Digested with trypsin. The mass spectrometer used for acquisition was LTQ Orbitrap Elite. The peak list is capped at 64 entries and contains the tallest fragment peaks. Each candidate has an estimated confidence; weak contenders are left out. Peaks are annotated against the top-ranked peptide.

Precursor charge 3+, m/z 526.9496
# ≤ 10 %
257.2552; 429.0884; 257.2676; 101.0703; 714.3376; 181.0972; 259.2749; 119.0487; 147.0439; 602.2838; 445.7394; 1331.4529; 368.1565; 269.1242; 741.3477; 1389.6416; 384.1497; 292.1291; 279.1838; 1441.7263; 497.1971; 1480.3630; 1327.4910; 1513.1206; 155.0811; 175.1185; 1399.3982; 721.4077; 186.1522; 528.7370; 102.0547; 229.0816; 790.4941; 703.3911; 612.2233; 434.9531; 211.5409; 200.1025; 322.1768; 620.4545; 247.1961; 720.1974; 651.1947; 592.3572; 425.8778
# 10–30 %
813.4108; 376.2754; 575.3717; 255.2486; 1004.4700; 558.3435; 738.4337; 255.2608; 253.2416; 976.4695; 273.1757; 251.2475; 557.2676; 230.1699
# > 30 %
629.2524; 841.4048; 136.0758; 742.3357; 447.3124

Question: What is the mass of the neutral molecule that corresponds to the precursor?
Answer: 1577.827 Da. Working: subtract the proton mass 1.00728 from the m/z, then multiply by 3.

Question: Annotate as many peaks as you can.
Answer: 376.2754 [y1], 447.3124 [y2], 575.3717 [y3], 738.4337 [y4], 229.0816 [b2], 629.2524 [b5], 742.3357 [b6], 841.4048 [b7], 1004.4700 [b8], 602.2838 [b10^2], 558.3435 [y3-NH3], 721.4077 [y4-NH3], 368.1565 [b3-NH3], 497.1971 [b4-NH3], 612.2233 [b5-NH3], 714.3376 [a6], 813.4108 [a7], 976.4695 [a8], 200.1025 [internal-QA], 292.1291 [internal-YQ], 101.0703 [immonium Q], 102.0547 [immonium E], 136.0758 [immonium Y], 230.1699 [whole tag]

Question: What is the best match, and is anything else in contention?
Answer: {"[Acetyl]-GEREDLVYQAK[TMT6plex]": "confident"}